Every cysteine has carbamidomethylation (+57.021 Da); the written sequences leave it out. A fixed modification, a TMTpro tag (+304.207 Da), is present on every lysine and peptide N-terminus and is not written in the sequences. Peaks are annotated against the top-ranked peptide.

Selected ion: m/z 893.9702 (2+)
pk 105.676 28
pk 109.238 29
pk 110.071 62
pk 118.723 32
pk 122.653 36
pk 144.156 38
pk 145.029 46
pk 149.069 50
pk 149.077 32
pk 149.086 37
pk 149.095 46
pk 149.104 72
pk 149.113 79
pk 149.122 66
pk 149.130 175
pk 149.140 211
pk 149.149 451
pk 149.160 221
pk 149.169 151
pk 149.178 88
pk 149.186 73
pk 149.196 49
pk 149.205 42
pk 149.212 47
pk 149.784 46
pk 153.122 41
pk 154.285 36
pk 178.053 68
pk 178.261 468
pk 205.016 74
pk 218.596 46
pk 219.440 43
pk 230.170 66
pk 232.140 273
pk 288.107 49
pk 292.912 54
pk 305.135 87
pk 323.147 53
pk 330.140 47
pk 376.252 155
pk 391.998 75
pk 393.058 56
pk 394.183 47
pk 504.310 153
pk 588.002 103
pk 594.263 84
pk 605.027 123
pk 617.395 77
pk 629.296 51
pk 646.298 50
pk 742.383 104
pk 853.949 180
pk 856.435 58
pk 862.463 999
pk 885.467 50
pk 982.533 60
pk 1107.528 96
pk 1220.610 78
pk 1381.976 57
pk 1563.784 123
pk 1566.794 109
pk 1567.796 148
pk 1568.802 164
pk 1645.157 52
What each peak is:
232.14 → y2+ +GR
376.25 → b1+ +A
504.31 → b2+ +Q
617.40 → b3+ +I
982.53 → b6+ +NHN
110.07 → imm H
Candidates:
- AQINHNIAM(+15.99)QNGR (0.90)
PTMs: oxidation on M9 | Theoretical neutral mass: 1785.9229 Da | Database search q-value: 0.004 | Source protein: Myozenin-2 (Myoz2, Q9JJW5) | Protein positions: 79-91 | Species: Mus musculus | Order not fixed by the main ion series: N4-N6, I7-N11, G12-R13

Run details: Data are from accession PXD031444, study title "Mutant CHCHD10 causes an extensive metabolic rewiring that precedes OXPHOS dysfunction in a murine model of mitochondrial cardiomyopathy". Sample species: Mus musculus. Cleavage enzyme: trypsin. The mass spectrometer used was Orbitrap Fusion Lumos, with HCD as the fragmentation method.